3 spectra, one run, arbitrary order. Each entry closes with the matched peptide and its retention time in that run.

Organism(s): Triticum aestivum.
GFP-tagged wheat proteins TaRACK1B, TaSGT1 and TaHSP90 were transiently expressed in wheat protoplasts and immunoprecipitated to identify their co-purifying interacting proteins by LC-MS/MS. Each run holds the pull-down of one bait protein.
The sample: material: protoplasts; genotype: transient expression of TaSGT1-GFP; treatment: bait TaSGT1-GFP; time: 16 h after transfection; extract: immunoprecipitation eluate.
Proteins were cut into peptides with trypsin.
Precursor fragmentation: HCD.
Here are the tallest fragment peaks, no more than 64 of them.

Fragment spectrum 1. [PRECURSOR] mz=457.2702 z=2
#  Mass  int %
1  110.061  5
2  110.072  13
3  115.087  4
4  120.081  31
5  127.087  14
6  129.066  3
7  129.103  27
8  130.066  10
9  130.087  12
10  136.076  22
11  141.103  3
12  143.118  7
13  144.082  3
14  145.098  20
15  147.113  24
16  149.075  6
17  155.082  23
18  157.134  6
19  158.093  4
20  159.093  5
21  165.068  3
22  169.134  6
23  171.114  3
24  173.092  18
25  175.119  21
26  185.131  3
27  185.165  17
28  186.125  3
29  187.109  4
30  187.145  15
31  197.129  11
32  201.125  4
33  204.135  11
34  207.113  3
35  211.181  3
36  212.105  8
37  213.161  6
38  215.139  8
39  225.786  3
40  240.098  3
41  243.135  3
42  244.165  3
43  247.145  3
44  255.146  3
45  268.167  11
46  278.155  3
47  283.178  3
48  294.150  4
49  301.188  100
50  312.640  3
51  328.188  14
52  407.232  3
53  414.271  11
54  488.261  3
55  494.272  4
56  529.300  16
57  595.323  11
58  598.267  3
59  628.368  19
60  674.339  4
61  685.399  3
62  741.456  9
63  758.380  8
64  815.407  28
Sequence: ATLVDIPGK
Confidence: 0.99
Peak assignments: 129.103 y1-18; 130.087 y1-17; 145.098 a2; 147.113 y1; 155.082 b2-18; 173.092 b2; 185.165 int LV-28; 186.125 y2-18; 187.109 y2-17; 187.145 int TL-28; 197.129 int TL-18; 204.135 y2; 213.161 int LV; 215.139 int TL; 268.167 b3-18; 283.178 y3-18; 301.188 y3; 328.188 int LVD; 414.271 y4; 529.300 y5; 628.368 y6; 741.456 y7
Elution time: 33.3 minutes

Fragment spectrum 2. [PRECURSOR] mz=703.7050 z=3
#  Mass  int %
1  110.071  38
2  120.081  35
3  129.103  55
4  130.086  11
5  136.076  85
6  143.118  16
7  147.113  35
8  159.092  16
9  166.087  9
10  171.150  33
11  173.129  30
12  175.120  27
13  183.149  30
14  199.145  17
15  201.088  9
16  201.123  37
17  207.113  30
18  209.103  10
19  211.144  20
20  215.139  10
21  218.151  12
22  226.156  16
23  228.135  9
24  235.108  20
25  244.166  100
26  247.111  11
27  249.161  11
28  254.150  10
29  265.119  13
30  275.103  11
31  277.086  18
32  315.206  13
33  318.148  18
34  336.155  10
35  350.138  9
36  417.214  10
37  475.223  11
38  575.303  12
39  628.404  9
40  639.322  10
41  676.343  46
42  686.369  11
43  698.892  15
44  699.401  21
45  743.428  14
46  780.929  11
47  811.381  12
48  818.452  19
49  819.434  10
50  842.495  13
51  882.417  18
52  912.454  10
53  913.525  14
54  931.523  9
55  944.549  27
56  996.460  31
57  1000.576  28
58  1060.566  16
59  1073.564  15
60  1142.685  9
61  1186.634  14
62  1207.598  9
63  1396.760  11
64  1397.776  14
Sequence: AHGPYIN[Deamidated]GANISAVDLSLAPK
Confidence: 0.95
Peak assignments: 110.071 Imm-H; 129.103 y1-18; 130.086 y1-17; 136.076 Imm-Y; 147.113 y1; 209.103 b2; 226.156 y2-18; 244.166 y2; 249.161 y5-18(2+); 315.206 y3; 318.148 int GPY; 628.404 y6; 639.322 b6; 743.428 y7; 811.381 b8; 842.495 y8; 882.417 b9; 913.525 y9; 996.460 b10; 1000.576 y10
Elution time: 49.9 minutes

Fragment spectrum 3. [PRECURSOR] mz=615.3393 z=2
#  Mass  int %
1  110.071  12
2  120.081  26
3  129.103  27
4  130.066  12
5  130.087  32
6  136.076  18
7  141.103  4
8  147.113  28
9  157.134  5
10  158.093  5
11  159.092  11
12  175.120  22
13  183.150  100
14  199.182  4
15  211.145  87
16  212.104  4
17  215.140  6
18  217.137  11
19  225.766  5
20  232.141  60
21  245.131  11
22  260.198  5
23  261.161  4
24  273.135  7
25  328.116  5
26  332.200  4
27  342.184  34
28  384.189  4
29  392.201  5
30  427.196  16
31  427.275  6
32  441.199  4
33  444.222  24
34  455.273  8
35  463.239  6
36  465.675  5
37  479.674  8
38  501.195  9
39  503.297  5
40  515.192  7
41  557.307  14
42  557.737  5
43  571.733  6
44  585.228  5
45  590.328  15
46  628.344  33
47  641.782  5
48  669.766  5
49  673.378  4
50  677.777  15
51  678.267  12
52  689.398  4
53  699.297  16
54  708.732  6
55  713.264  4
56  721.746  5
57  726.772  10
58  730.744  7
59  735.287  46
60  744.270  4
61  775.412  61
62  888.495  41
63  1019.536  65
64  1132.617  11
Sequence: PIMLFAIPDGR
Confidence: 0.99
Peak assignments: 120.081 Imm-F; 158.093 y1-17; 175.120 y1; 183.150 a2; 211.145 b2; 217.137 int IM-28; 232.141 y2; 245.131 int IM; 261.161 int LF; 332.200 int LFA; 342.184 b3; 392.201 int MLF; 427.196 y4-17; 427.275 a4; 444.222 y4; 455.273 b4; 463.239 int MLFA; 557.307 y5; 628.344 y6; 673.378 b6; 775.412 y7; 888.495 y8; 1019.536 y9; 1132.617 y10
Elution time: 59.6 minutes